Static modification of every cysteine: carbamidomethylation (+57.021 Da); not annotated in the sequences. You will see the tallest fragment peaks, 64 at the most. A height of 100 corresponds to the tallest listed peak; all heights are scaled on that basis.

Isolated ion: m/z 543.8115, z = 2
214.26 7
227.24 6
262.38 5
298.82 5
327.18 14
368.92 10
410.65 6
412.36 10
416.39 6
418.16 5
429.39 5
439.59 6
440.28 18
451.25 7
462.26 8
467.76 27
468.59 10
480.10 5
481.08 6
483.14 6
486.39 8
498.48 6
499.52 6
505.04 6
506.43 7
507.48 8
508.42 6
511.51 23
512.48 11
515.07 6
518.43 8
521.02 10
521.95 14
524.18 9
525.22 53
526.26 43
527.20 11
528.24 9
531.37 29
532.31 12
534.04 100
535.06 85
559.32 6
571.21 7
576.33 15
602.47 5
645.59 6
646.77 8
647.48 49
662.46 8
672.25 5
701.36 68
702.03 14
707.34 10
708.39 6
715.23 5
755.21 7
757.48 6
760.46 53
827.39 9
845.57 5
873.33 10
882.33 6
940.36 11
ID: AAAILANSDLK
Confidence: 0.99
Theoretical neutral mass: 1085.6081 Da
Share of listed intensity explained: 24%
Cleavages seen: 7 of 10
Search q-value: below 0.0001
Neutral mass: 1085.608 Da
Residues the ladder does not order: S8-D9
Peak assignments:
mz,ion
760.46,y7
647.48,y6
511.51,b6
440.28,b5
576.33,y5
327.18,b4
512.48,b6 isotope
940.36,b10
873.33,y8
827.39,b9
462.26,y4
214.26,b3
559.32,y5-NH3

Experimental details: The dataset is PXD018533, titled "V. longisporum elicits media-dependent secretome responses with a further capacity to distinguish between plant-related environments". Sample from Verticillium longisporum. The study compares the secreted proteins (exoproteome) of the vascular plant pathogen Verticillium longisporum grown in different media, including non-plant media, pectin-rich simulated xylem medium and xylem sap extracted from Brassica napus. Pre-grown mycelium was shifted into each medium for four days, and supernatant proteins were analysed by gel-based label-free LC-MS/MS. Sample details: strain: Vl43; material: culture supernatant (exoproteome); medium: simulated xylem medium; time: 4 days in test medium after 4 days pre-culture. Enzymatic digestion was performed using trypsin. Instrument: LTQ Orbitrap Velos; fragmentation: CID. Expect fragment mass errors of up to 0.5 m/z.